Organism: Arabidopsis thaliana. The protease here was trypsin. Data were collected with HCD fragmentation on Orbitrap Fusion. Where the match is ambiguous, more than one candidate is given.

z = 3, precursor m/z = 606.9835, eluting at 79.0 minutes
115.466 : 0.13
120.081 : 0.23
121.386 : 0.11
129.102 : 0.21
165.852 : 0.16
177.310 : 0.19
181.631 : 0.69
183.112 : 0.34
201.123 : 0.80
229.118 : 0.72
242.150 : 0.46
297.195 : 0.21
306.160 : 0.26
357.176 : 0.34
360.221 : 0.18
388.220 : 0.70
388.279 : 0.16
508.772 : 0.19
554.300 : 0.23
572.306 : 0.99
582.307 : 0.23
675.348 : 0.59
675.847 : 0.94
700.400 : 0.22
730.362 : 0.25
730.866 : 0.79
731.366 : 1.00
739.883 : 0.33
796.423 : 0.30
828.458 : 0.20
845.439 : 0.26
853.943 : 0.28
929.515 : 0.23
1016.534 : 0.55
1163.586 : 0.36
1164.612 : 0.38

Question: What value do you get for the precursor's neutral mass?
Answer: 1817.929 Da, the result of (m/z minus 1.00728) times 3.

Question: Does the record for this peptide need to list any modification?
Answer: The answer is no.

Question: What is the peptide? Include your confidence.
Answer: LDIQWFSTQKPSPGSK (confidence 0.99)

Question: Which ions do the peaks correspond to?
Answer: 120.081 is imm F; 129.102 is y1-H2O; 201.123 is a2; 229.118 is b2; 242.150 is int(IQ); 357.176 is int(DIQ); 388.220 is y4; 508.772 is y10++; 554.300 is y6-H2O; 572.306 is y6; 582.307 is y11++; 675.348 is y12++; 675.847 is y12++ iso1; 700.400 is y7; 730.866 is y13-NH3++; 731.366 is y13-NH3++ iso1; 828.458 is y8; 929.515 is y9; 1016.534 is y10

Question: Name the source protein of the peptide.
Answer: leucine--tRNA ligase (AT9943_LOCUS3502, A0A7G2E046), residues 80 to 95 (not unique: other genes encoding it, 5).

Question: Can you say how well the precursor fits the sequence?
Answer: The calculated m/z equals 606.9843; accordingly, the error equals -1.4 ppm.